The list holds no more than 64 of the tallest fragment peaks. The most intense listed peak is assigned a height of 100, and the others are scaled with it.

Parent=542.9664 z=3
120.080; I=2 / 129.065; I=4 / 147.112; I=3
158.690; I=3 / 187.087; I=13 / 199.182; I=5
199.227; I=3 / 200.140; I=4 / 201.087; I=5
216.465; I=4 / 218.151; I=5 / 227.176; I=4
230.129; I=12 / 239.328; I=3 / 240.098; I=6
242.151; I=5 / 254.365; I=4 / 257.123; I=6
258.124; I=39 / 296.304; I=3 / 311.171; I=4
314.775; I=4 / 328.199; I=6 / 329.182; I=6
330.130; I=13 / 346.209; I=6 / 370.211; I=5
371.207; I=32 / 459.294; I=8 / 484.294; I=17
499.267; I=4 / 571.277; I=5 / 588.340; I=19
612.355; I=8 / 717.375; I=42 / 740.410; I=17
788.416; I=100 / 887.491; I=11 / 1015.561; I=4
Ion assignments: 147.11 is y1; 218.15 is y2; 346.21 is y3; 459.29 is y4; 588.34 is y5; 717.38 is y6; 788.42 is y7; 887.49 is y8; 1015.56 is y9; 258.12 is b2; 371.21 is b3; 484.29 is b4; 612.36 is b5; 740.41 is b6; 200.14 is y2-H2O; 328.20 is y3-H2O; 329.18 is y3-NH3; 499.27 is y9-H2O²⁺; 230.13 is a2; 199.18 is internal-LL-CO; 201.09 is internal-AE; 227.18 is internal-LL; 242.15 is internal-LQ; 257.12 is internal-QQ; 330.13 is internal-AEE; 370.21 is internal-LQQ
Suggested sequence: AWLLQQVAEELQAK
ID confidence: high, 99%
Other contenders: -
Calculated monoisotopic mass: 1625.8777 Da; Bond coverage: 12 of 13; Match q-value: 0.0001; Species: Trichoplusia ni

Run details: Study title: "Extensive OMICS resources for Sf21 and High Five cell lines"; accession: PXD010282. Organisms in this study: Spodoptera frugiperda and Trichoplusia ni. Sample conditions: strain: High Five; material: cells; extract: tryptic peptides, high pH reversed-phase prefractionated; method: MaxQuant Andromeda peak list, HCD FTMS. The digestion used trypsin. Processing: isotope clusters collapsed and converted to charge 1; other peaks left as measured.